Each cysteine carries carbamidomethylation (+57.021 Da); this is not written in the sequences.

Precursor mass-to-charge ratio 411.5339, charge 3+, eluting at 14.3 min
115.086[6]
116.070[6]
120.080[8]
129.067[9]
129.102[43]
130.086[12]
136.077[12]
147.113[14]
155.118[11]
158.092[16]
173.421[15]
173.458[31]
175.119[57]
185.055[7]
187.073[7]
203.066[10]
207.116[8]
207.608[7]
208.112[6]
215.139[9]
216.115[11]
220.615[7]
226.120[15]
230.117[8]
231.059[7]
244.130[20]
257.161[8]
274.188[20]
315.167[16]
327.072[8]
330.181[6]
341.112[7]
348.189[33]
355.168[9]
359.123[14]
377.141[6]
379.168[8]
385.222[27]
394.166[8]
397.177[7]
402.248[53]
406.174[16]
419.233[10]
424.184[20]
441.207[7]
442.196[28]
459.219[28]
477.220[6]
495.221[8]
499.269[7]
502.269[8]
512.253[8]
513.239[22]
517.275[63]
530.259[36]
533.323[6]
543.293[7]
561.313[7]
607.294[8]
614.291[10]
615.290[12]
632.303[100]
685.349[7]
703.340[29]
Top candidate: KDSQAADDQVR 0.99
PTMs: none
Theoretical neutral mass: 1231.5793 Da
Intensity explained: 55%
Protein match: Major outer membrane protein (HMPREF0397_1003, D5RCR8)
Residues: 122-132
Species: Fusobacterium nucleatum
Precursor neutral mass: 1231.580 Da
Interpreted peaks:
| m/z | ion |
|---|---|
| 632.303 | y5 |
| 517.275 | y4 |
| 175.119 | y1 |
| 402.248 | y3 |
| 530.259 | b5 |
| 703.340 | y6 |
| 459.219 | b4 |
| 442.196 | b4-NH3 |
| 385.222 | y3-NH3 |
| 274.188 | y2 |
| 244.130 | b2 |
| 158.092 | y1-NH3 |
| 226.120 | b2-H2O |
| 359.123 | int. DDQ |
| 614.291 | y5-H2O |
| 203.066 | int. DS |
| 230.117 | b4^2 |
| 257.161 | y2-NH3 |
| 512.253 | b5-H2O |
| 187.073 | int. AD |
| 499.269 | y4-H2O |
| 441.207 | b4-H2O |
| 185.055 | int. DS-H2O |

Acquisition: Species: Fusobacterium nucleatum subsp. nucleatum ATCC 23726. Digest: trypsin. Instrument: Orbitrap Fusion, HCD.